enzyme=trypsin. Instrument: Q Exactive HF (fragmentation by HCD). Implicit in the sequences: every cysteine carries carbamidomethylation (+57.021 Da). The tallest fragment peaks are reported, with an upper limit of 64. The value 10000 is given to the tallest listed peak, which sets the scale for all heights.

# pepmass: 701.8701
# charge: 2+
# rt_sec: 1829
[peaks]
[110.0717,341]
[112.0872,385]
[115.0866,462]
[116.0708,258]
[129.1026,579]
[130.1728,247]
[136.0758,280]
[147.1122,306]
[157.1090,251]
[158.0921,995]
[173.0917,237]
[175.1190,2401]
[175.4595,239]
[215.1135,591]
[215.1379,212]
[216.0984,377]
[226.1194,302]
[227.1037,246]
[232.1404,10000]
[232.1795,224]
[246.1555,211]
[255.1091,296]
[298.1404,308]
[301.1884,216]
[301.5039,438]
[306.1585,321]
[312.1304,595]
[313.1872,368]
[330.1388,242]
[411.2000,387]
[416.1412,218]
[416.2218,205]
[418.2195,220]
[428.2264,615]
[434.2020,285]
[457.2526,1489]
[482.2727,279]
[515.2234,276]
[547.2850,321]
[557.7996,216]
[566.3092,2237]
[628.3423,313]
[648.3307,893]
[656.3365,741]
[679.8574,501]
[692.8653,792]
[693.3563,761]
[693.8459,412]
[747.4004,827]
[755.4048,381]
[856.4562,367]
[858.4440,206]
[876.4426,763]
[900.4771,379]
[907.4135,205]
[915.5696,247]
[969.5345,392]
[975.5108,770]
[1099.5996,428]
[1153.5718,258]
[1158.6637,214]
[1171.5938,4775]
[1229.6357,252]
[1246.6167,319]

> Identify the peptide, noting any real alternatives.
VGDRVEVTLSDGR (secure)

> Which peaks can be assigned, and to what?
imm R-NH3 = 112.0872, a2+ = 129.1026, y1-H2O+ = 157.1090, y1-NH3+ = 158.0921, y1+ = 175.1190, y2-NH3+ = 215.1135, internal TL = 215.1379, y2+ = 232.1404, y3-NH3+ = 330.1388, b4-NH3+ = 411.2000, b4+ = 428.2264, y4+ = 434.2020, y5+ = 547.2850, y10-NH3++ = 557.7996, y10++ = 566.3092, a6+ = 628.3423, y6+ = 648.3307, b6+ = 656.3365, parent-H2O++ = 692.8653, parent-NH3++ = 693.3563, y7+ = 747.4004, b7+ = 755.4048, b8+ = 856.4562, y8+ = 876.4426, b9+ = 969.5345, y9+ = 975.5108, b11+ = 1171.5938